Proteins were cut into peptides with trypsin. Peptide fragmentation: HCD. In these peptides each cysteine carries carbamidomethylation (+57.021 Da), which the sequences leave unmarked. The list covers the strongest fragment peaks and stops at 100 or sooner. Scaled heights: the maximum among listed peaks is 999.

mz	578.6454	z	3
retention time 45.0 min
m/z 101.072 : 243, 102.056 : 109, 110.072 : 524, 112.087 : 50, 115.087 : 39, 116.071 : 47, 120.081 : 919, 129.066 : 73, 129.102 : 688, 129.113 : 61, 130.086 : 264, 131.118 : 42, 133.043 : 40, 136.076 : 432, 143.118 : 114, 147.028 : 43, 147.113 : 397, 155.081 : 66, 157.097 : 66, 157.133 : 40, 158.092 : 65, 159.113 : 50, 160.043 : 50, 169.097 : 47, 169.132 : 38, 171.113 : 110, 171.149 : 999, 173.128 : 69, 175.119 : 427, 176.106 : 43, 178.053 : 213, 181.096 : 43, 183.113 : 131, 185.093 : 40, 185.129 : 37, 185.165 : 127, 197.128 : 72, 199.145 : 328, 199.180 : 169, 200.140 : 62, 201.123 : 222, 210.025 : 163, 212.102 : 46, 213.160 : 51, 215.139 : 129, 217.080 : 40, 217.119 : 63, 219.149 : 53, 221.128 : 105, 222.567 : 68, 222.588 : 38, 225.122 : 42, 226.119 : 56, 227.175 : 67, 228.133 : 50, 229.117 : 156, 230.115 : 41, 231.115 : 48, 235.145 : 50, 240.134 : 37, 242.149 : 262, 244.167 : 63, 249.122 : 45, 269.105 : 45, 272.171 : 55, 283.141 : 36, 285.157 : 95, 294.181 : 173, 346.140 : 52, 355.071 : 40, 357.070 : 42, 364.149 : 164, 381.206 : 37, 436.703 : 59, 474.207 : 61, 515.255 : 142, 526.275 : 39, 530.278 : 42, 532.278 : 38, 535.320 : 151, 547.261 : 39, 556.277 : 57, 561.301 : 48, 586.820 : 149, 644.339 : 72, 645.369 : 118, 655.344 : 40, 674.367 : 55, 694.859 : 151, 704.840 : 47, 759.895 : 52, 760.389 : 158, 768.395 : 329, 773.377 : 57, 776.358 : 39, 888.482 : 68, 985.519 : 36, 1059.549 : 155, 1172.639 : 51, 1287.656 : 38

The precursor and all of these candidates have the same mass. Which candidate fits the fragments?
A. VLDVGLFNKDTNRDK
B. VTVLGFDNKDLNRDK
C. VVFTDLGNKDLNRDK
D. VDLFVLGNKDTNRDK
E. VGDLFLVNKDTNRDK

Option C.

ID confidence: high, 99%
Fragment assignments: 112.087 [immonium R-17] | 120.081 [immonium F] | 129.102 [y1-18] | 129.113 [immonium R] | 130.086 [y1-17] | 147.113 [y1] | 171.149 [a2] | 199.145 [b2] | 285.157 [int. LGN] | 346.140 [int. FTD-18] | 364.149 [int. FTD] | 515.255 [y4-17] | 530.278 [y9^2] | 532.278 [y4] | 586.820 [y10^2] | 644.339 [y11^2] | 645.369 [y5] | 694.859 [y12^2] | 759.895 [y13-17^2] | 760.389 [y6] | 768.395 [y13^2] | 888.482 [y7] | 985.519 [y8-17] | 1059.549 [y9] | 1172.639 [y10] | 1287.656 [y11]